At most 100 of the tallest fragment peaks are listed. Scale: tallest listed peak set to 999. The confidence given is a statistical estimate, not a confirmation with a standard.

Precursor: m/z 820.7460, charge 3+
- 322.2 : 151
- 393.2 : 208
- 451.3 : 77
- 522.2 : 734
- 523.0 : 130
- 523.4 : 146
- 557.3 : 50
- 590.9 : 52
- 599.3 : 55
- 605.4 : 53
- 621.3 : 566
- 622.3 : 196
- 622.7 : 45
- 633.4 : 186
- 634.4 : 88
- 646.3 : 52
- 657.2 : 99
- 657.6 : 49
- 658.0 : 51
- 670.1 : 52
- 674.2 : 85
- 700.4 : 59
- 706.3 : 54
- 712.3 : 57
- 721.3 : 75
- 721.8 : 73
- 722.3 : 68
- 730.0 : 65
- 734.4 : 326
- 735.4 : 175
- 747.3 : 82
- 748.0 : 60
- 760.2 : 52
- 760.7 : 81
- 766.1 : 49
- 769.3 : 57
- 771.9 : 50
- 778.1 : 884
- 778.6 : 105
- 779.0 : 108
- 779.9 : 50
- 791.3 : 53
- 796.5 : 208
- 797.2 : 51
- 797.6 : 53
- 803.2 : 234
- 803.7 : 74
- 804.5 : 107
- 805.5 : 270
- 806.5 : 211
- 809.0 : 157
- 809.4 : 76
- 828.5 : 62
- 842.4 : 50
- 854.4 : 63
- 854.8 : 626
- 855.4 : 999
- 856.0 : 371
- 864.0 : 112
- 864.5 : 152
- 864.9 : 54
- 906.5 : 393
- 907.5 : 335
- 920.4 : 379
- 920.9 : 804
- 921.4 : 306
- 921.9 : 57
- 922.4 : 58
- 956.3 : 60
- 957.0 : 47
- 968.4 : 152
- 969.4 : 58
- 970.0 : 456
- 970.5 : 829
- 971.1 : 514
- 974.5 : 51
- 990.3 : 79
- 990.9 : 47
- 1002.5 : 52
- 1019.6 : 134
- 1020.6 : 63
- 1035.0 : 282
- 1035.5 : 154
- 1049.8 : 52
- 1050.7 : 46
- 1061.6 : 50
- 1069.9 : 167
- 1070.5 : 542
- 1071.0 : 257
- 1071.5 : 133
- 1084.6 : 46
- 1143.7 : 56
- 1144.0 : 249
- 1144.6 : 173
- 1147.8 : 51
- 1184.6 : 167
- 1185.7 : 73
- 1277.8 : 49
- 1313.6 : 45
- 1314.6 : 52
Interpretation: (tmtpro)-DNVYGDSEEQLTALVEAFR
Posterior probability: 0.99
PTMs: a TMTpro tag on the N-terminus
Calculated monoisotopic mass: 2459.2141 Da
Mass error: +0.8 ppm
Bond coverage: 15 of 18
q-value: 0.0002
Order not shown by the fragments: D1-V3, S7-E8
Labelled peaks: 322.2 -> y(2); 393.2 -> y(3); 522.2 -> y(4); 605.4 -> a(3); 621.3 -> y(5); 622.3 -> y(5)+i; 633.4 -> b(3); 634.4 -> b(3)+i; 657.2 -> b(9)²⁺; 721.3 -> b(10)²⁺; 734.4 -> y(6); 735.4 -> y(6)+i; 747.3 -> y(13)²⁺; 778.1 -> b(11)²⁺; 796.5 -> b(4); 804.5 -> y(14)²⁺; 805.5 -> y(7); 828.5 -> b(12)²⁺; 854.8 -> b(13)-H2O²⁺; 864.0 -> b(13)²⁺; 906.5 -> y(8); 920.9 -> b(14)²⁺; 968.4 -> b(6); 969.4 -> b(6)+i; 970.5 -> b(15)²⁺; 1019.6 -> y(9); 1020.6 -> y(9)+i; 1035.0 -> b(16)²⁺; 1070.5 -> b(17)²⁺; 1144.0 -> b(18)²⁺; 1184.6 -> b(8); 1185.7 -> b(8)+i; 1313.6 -> b(9)

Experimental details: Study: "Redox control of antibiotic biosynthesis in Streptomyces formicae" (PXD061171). The sample was obtained from Streptomyces formicae. The sample: material: whole-cell biomass; medium: SFM agar; time: 5 days growth. The proteins underwent trypsin digestion. How were the spectra acquired? On Orbitrap Eclipse, using CID. Fragment tolerance: 0.5 m/z.